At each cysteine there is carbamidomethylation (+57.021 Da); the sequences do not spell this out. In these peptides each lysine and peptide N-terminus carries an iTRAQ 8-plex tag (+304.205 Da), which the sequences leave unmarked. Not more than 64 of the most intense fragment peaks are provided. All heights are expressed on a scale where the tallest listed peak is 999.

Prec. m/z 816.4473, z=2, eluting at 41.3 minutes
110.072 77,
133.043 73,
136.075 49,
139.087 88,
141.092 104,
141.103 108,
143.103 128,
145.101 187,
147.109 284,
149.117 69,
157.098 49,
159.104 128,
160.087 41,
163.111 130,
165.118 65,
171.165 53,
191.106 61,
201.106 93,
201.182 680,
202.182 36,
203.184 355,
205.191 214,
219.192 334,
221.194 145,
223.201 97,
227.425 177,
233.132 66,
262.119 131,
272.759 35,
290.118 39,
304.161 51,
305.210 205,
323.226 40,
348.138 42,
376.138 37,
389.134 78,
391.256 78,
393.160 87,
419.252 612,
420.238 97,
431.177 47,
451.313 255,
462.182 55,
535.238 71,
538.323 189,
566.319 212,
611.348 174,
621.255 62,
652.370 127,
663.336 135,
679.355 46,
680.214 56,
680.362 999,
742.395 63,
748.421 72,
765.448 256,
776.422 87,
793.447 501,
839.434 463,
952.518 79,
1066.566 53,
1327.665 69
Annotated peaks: 133.04 (imm(C(cam))) | 262.12 (int. FN) | 305.21 (whole tag) | 391.26 (a1) | 419.25 (b1) | 451.31 (y1) | 538.32 (a2) | 566.32 (b2) | 611.35 (y2) | 652.37 (a3) | 663.34 (b3-NH3) | 680.36 (b3) | 742.40 (y3) | 765.45 (a4) | 776.42 (b4-NH3) | 793.45 (b4) | 839.43 (y4) | 952.52 (y5) | 1066.57 (y6)
Call: NFNLPMCK
P(correct): 0.99
Alternatives: none close
Modified residues: only the fixed ones
Elemental formula: C58[13C]14H118N18[15N]2O18S2
Monoisotopic mass: 1630.8785 Da
Matched intensity: 49%
Bonds covered: 7 of 7
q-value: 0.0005
Protein match: Succinyl-CoA:3-ketoacid-coenzyme A transferase (OXCT1, A0A452EB10)
Observed mass: 1630.880 Da
Residues the ladder does not order: none

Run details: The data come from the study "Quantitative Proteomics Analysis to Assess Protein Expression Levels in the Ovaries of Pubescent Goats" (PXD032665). In terms of species, the sample is from Capra hircus. Recorded for this sample: strain: Anhui white goat; material: ovary; itraq mix: prepubertal and pubertal ovaries. Cleavage enzyme: trypsin. Run on Q Exactive HF.